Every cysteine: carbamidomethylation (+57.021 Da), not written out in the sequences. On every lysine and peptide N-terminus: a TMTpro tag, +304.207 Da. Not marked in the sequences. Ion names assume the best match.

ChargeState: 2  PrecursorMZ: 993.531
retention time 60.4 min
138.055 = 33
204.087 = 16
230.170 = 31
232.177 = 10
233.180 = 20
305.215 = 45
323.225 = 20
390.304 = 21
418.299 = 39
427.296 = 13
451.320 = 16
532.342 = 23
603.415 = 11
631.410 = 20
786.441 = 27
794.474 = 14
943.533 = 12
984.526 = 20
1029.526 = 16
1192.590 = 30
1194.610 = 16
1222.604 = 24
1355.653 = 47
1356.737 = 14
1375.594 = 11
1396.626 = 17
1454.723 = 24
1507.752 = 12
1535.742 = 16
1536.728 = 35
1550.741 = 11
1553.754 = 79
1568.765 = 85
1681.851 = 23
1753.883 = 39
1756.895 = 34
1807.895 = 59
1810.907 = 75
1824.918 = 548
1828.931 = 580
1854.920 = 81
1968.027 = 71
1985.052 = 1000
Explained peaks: 451.32 y(1) +K, 1029.53 y(7), 1192.59 y(8) +Y, 1355.65 y(9) +Y, 1454.72 y(10) +V, 1568.77 y(11) +N, 418.30 b(1) +I, 532.34 b(2) +N, 631.41 b(3) +V, 794.47 b(4) +Y, 1222.60 b(7) +YNE(na), 1535.74 b(11), 1550.74 y(11)-H2O, 390.30 a(1), 603.42 a(3), 1194.61 a(7), 1507.75 a(11), 984.53 precursor-H2O++, 305.22 whole tag
Peptide call: INVYYNEAAGNK plus a sodium ion in place of a proton (+21.982 Da), site not determined (prob. 0.40); another sequence or form (prob. 0.60)

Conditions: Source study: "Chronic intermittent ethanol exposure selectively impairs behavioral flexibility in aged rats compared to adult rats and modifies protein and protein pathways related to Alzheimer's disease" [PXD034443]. The sample comes from Rattus norvegicus. Conditions of this sample: material: hippocampus; time: aged (70 weeks old at start); tmt mix: ethanol gavage and water gavage rats; fraction: 9. The sample was digested using trypsin. Note that the instrument was Q Exactive HF.